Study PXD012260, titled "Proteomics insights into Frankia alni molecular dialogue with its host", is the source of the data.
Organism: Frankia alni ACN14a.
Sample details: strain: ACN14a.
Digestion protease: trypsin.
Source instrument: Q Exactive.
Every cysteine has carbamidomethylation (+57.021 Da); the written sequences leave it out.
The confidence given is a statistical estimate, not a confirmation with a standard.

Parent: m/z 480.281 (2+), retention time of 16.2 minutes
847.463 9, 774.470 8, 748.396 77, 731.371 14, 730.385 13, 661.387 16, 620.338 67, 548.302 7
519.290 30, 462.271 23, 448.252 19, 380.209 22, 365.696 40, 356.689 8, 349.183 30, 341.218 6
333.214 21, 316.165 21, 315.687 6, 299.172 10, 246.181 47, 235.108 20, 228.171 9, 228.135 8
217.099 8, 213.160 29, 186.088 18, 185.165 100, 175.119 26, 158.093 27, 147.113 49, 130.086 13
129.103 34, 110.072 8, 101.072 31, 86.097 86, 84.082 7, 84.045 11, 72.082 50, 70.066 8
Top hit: NAILDASKK (prob. 98%)
Molecular formula: C41H74N12O14
Share of listed intensity explained: 26%
Protein's organism: Frankia alni
Residues the ladder does not order: N1-A2, D5-K8
Assigned peaks: 147.113 = y1; 548.302 = y5; 661.387 = y6; 774.470 = y7; 186.088 = b2; 299.172 = b3; 129.103 = y1-H2O; 130.086 = y1-NH3; 158.093 = a2; 84.082 = imm. K-NH3; 86.097 = imm. L/I
Looks chimeric with: IVQTAVSSR [z=2] - 175.119 = y1; 213.160 = b2; 341.218 = b3; 349.183 = y3; 448.252 = y4; 519.290 = y5; 620.338 = y6; 748.396 = y7; 847.463 = y8